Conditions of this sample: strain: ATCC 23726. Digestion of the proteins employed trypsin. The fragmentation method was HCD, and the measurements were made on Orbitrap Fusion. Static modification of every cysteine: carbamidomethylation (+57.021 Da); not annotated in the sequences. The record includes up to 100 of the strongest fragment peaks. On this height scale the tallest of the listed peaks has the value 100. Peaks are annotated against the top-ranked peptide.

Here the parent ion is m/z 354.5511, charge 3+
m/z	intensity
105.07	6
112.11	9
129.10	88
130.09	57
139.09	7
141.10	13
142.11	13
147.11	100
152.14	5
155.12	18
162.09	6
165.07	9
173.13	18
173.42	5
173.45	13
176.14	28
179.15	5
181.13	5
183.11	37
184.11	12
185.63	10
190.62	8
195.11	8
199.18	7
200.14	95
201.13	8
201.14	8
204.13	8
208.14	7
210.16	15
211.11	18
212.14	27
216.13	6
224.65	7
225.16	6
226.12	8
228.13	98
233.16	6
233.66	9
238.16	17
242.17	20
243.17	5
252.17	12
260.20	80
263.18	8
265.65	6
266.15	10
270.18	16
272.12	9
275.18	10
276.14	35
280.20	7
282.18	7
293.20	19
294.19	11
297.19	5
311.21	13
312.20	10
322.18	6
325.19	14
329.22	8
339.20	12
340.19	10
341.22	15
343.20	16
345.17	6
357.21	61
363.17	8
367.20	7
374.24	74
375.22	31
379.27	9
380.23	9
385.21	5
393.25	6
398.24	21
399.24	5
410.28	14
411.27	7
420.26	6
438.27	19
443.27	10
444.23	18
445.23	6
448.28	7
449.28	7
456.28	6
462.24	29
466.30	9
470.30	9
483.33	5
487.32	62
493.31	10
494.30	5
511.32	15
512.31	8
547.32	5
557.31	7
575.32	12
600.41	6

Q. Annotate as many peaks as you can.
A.
147.11	y1 +K
260.20	y2 +L
374.24	y3 +N
487.32	y4 +L
600.41	y5 +L
276.14	b2 +M[Oxidation]K
462.24	b4 +VS
575.32	b5 +L
129.10	y1-H2O
130.09	y1-NH3
243.17	y2-NH3
357.21	y3-NH3
470.30	y4-NH3
212.14	b2-CH4SO
311.21	b3-CH4SO
398.24	b4-CH4SO
444.23	b4-H2O
511.32	b5-CH4SO
557.31	b5-H2O
341.22	int(LLN)

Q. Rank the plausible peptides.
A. M[Oxidation]KVSLLNLK
Confidence in the match: almost certain